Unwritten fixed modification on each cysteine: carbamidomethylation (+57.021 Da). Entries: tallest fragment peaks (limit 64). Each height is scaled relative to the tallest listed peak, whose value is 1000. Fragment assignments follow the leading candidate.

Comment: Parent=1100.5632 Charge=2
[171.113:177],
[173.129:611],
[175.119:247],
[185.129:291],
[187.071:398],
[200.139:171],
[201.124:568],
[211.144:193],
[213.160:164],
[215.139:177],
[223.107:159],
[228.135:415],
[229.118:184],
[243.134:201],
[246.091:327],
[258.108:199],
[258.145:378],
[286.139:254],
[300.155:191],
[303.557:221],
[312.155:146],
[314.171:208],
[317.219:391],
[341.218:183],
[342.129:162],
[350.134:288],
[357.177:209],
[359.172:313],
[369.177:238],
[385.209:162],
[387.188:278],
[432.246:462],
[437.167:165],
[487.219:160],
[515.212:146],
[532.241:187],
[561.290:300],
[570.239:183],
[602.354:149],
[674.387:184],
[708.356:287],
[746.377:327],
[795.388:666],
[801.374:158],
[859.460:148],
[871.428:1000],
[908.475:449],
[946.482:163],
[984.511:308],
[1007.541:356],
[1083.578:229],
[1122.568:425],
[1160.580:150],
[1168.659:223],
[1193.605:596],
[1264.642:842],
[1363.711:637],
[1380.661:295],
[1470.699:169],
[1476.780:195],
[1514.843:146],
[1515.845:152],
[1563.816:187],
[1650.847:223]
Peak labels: 317.219 is y3 +AVK; 432.246 is y4 +D; 561.290 is y5 +E; 708.356 is y6 +F; 795.388 is y7 +S; 908.475 is y8 +L; 1007.541 is y9 +V; 1122.568 is y10 +D; 1193.605 is y11 +A; 1264.642 is y12 +A; 1363.711 is y13 +V; 1563.816 is y15 +SL; 1650.847 is y16 +S; 201.124 is b2 +SL; 258.145 is b3 +G; 387.188 is b4 +E; 369.177 is b4-H2O; 532.241 is b5-H2O; 173.129 is a2; 171.113 is LG internal; 187.071 is GE internal; 213.160 is LV internal; 258.108 is AAD internal; 286.139 is ADV internal; 300.155 is LGE internal; 350.134 is GEY internal; 357.177 is VAAD internal; 437.167 is GEYS internal
Top hit: SLGEYSSLVAADVLSFEDAVK (0.90)
Modifications: none; Elemental formula: C98H154N22O35; Monoisotopic mass: 2199.0947 Da; Precursor mass error: +7.8 ppm; Cleavages seen: 16 of 20; Precursor neutral mass: 2199.112 Da; Order not fixed by the main ion series: S1-L2, S7-L8, A19-K21

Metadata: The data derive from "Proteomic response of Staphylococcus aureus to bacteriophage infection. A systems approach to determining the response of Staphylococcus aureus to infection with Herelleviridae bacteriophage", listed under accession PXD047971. Origin (species): Staphylococcus aureus. Recorded for this sample: strain: SA191REV (sequence type 239); material: cells; medium: LB. Digest: trypsin. Acquisition instrument: Q Exactive HF.